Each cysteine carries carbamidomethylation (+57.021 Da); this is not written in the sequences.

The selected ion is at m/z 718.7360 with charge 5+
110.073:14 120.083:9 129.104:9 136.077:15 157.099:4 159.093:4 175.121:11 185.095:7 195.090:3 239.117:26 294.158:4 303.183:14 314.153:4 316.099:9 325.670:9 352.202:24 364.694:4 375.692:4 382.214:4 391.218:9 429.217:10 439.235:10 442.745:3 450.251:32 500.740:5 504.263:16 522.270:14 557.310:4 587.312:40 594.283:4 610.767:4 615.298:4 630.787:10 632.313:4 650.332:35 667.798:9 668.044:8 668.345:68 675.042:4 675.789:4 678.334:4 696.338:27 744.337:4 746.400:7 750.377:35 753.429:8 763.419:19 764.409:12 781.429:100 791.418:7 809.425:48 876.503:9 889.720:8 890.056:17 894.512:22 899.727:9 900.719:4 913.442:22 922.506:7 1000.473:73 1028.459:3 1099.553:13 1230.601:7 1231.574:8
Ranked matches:
- [Carbamyl]-FWENNCKFLYVARNAKDCMVSYYHFQR | 90%
Modified residues: carbamylation on the N-terminus | Formula: C162H229N45O43S3 | Calculated monoisotopic mass: 3588.6278 Da | Error: +4.4 ppm | Matched intensity: 32% | Cleavages seen: 8 of 26 | Source protein: Sulfotransferase 1C2 (SULT1C2, O00338) | Location: 119-145 | Organism: Homo sapiens | Measured neutral mass: 3588.644 Da
Marked peaks: y7+ (1000.47); y4+ (587.31); y5+ (750.38); y3+ (450.25); y6+ (913.44); imm. Y (136.08); imm. H (110.07); y2+ (303.18); y8+ (1099.55); y1+ (175.12); NAKD internal (429.22); imm. F (120.08); y7++ (500.74); y4++ (294.16); imm. W (159.09); y5++ (375.69)

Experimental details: The specimen is from Homo sapiens. The fragmentation method was HCD.